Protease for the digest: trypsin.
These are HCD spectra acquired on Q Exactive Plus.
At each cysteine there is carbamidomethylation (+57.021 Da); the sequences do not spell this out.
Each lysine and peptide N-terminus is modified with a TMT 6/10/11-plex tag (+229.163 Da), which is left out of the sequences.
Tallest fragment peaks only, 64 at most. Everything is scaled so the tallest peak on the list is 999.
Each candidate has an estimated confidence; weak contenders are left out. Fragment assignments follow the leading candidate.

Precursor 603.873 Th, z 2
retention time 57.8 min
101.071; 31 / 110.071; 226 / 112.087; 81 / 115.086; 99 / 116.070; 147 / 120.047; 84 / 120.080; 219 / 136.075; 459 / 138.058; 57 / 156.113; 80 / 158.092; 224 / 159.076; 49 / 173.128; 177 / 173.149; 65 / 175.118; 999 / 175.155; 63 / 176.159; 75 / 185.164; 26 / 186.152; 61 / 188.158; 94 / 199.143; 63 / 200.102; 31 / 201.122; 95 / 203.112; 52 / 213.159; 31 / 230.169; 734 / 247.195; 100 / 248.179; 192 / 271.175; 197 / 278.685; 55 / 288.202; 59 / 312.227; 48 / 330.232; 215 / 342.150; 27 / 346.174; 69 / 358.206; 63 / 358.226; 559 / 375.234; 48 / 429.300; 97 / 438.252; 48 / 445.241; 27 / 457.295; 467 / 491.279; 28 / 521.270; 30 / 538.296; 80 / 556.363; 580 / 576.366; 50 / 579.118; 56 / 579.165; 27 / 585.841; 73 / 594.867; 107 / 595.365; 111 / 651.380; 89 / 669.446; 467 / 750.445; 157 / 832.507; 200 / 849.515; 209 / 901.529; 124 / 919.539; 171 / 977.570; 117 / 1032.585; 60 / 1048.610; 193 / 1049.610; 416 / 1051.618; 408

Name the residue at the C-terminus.
Arginine, written R.

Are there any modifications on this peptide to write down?
The answer is no.

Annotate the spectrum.
175.118 -> y1 +R, 288.202 -> y2 +I, 375.234 -> y3 +S, 538.296 -> y4 +Y, 651.380 -> y5 +L, 750.445 -> y6 +V, 849.515 -> y7 +V, 358.226 -> b1 +Q, 457.295 -> b2 +V, 556.363 -> b3 +V, 669.446 -> b4 +L, 832.507 -> b5 +Y, 919.539 -> b6 +S, 158.092 -> y1-NH3, 271.175 -> y2-NH3, 358.206 -> y3-NH3, 521.270 -> y4-NH3, 901.529 -> b6-H2O, 330.232 -> a1, 429.300 -> a2, 594.867 -> precursor-H2O²⁺, 173.128 -> SI-CO internal, 185.164 -> VL-CO internal, 199.143 -> VV internal, 201.122 -> SI internal, 213.159 -> VL internal, 312.227 -> VVL internal, 101.071 -> immonium Q, 112.087 -> immonium R-NH3, 136.075 -> immonium Y, 230.169 -> cleaved tag, 595.365 -> precursor-H2O²⁺ isotope

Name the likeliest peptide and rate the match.
QVVLYSIR [0.99]

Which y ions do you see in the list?
y1, y2, y3, y4, y5, y6 and y7.